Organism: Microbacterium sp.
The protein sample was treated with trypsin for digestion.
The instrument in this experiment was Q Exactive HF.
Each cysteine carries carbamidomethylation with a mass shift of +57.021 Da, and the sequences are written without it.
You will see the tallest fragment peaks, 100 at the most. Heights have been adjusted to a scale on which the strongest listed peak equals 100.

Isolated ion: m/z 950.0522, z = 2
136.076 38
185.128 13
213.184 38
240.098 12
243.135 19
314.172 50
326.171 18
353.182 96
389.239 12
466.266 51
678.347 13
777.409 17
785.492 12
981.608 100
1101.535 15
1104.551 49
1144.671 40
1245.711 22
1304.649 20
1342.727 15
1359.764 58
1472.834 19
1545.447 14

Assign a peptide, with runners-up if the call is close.
LAELLNTYPVALLELAR
How sure: near certain

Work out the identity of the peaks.
| m/z | ion |
|---|---|
| 136.076 | imm Y |
| 185.128 | b(2) |
| 243.135 | int. EL |
| 314.172 | b(3) |
| 785.492 | y(7) |
| 981.608 | y(9) |
| 1144.671 | y(10) |
| 1245.711 | y(11) |
| 1342.727 | y(12)-NH3 |
| 1359.764 | y(12) |
| 1472.834 | y(13) |

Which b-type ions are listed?
b2 and b3.